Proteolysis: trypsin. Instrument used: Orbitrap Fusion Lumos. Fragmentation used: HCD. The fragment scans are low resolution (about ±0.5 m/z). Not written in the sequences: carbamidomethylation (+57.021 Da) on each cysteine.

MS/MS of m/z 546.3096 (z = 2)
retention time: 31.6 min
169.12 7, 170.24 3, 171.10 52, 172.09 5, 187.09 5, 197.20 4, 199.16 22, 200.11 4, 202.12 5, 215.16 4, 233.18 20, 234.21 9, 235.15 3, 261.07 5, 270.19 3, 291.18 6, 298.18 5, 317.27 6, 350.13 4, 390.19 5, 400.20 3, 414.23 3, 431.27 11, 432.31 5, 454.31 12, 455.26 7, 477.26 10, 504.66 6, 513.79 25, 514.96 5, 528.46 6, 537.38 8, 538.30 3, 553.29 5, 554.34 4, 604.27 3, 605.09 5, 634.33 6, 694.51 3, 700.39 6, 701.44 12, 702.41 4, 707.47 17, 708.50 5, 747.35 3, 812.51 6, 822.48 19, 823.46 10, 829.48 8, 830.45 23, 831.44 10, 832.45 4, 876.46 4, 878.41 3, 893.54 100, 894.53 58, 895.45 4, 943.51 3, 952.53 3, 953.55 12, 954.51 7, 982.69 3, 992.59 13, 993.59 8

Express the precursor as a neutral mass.
1090.605 Da, from (m/z − 1.00728) × 2.

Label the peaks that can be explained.
y3+ +GIK at 317.27, y4+ +N at 431.27, y6+ +YI at 707.47, y7+ +D at 822.48, y8+ +A at 893.54, y9+ +V at 992.59, b2+ +VV at 199.16, b3+ +A at 270.19, b8+ at 832.45, y4-NH3+ at 414.23, y8-NH3+ at 876.46, a2+ at 171.10, p-H2O++ at 537.38, y6+ isotope at 708.50, y7+ isotope at 823.46, y8+ isotope at 894.53, y9+ isotope at 993.59

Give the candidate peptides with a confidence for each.
VVADYINGIK
Chance of being right: 99%

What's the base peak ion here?
Identity of m/z 893.54: y8+ - the last 8 residues (ADYINGIK), charge 1+.

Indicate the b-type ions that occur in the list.
b2, b3 and b8.

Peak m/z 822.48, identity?
m/z 822.48 is labelled y7+, which refers to the last 7 residues (DYINGIK), charge 1+.